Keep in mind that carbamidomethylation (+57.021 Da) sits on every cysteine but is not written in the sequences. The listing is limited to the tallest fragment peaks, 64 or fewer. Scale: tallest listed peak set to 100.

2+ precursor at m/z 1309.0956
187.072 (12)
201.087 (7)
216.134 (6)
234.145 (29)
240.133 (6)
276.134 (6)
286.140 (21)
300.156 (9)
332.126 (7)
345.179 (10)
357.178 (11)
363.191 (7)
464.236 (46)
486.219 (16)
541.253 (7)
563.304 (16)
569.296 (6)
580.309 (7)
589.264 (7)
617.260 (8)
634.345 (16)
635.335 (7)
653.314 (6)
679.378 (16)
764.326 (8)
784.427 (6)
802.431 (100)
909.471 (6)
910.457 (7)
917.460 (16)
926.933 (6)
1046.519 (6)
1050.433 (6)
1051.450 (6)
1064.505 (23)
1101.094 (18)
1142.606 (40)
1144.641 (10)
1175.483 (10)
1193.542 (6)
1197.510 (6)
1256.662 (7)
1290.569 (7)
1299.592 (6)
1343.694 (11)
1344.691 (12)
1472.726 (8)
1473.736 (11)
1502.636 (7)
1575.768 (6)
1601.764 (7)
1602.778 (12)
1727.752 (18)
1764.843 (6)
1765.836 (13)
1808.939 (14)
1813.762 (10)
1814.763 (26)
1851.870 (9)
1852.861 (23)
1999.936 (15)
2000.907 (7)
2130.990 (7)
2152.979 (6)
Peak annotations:
mz,ion
1175.483,y11
1502.636,y14 +AQQ
1727.752,y16 +PQ
Top hit: SSFQVLNNPQAQQGCSCGSSFSVK
How sure: possible
Observed mass: 2616.177 Da

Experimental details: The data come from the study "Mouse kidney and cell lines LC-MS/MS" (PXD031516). Origin (species): Mus musculus. Recorded for this sample: genotype: wild type. Digestion enzyme: trypsin. Peptide fragmentation: HCD.